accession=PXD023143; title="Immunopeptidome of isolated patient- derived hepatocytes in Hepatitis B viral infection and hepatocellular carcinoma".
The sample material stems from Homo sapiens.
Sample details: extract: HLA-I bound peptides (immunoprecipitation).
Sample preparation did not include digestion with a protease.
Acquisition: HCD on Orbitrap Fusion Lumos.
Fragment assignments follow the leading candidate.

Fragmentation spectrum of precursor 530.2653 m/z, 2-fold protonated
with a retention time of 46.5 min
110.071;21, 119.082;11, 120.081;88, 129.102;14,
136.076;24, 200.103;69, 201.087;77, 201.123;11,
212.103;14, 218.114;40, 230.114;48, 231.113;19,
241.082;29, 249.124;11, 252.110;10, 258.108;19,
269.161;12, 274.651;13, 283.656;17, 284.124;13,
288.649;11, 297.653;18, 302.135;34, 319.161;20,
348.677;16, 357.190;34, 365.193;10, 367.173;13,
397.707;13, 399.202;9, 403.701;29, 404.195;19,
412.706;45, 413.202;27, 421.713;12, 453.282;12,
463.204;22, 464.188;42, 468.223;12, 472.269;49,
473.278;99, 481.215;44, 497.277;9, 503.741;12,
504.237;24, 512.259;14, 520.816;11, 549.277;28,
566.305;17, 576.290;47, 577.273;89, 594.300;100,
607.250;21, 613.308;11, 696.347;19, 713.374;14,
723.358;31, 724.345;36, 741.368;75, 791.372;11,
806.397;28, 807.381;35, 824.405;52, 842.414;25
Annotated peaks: 218.114 = y2 +QA | 319.161 = y3 +T | 230.114 = b2 +QT | 367.173 = b3 +H | 481.215 = b4 +N | 594.300 = b5 +I | 297.653 = b5++ | 741.368 = b6 +F | 842.414 = b7 +T | 421.713 = b7++ | 200.103 = y2-H2O | 201.087 = y2-NH3 | 302.135 = y3-NH3 | 212.103 = b2-H2O | 463.204 = b4-H2O | 464.188 = b4-NH3 | 576.290 = b5-H2O | 577.273 = b5-NH3 | 288.649 = b5-H2O++ | 723.358 = b6-H2O | 724.345 = b6-NH3 | 824.405 = b7-H2O | 412.706 = b7-H2O++ | 413.202 = b7-NH3++ | 566.305 = a5 | 713.374 = a6 | 231.113 = internal-FT-H2O | 249.124 = internal-FT | 252.110 = internal-HN | 365.193 = internal-HNI | 512.259 = internal-HNIF | 110.071 = Imm-H | 120.081 = Imm-F
Best match: QTHNIFTQA
Certainty: high
Not ruled out: nothing close
Modified residues: none | Chemical formula: C46H70N14O15 | Matched intensity: 64% | Cleavages seen: 6 of 8 | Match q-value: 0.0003 | Protein: Zinc transporter 7 (SLC30A7, Q8NEW0) | Measured neutral mass: 1058.516 Da